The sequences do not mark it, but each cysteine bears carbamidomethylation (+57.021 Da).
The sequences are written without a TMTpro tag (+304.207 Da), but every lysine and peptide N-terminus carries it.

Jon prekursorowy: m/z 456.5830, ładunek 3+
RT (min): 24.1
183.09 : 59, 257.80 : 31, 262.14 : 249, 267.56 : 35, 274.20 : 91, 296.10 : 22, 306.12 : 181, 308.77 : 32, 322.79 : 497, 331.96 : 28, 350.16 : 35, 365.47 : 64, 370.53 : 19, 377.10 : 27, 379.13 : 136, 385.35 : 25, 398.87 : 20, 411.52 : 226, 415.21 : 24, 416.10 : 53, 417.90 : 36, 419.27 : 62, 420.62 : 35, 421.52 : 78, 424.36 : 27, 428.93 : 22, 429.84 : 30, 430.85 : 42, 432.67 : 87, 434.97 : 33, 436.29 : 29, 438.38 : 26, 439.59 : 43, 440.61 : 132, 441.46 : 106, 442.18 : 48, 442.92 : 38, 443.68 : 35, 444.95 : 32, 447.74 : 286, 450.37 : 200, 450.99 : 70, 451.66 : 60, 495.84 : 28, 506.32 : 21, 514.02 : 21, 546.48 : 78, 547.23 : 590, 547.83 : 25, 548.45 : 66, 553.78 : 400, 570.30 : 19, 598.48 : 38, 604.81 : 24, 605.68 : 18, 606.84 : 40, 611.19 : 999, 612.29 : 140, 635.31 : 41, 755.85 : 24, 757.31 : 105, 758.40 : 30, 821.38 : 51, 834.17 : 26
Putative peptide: GGQPLPHDSR, almost certain
Elemental formula: C52[13C]7H95N17[15N]2O18; Monoisotopic mass: 1366.7278 Da; Error: -0.5 ppm; Bond coverage: 7 of 9; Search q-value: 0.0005; Protein match: Obscurin-like protein 1 (OBSL1, O75147); Location: 1486-1495; Observed mass: 1366.727 Da; Residues whose order the peaks leave open: G1-G2, S9-R10
Fragment matches: y2 (262.14); b3++ (274.20); y5++ (306.12); b4++ (322.79); y3 (377.10); b5++ (379.13); y7++ (411.52); b2 (419.27); y4 (514.02); b3 (547.23); b8++ (553.78); y5 (611.19); y5 iso1 (612.29); b5 (757.31); b5 iso1 (758.40); y7 (821.38)

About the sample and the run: Sample: Homo sapiens. Proteolysis was carried out with trypsin. Setup: Orbitrap Fusion Lumos, CID. Expect fragment mass errors of up to 0.5 m/z.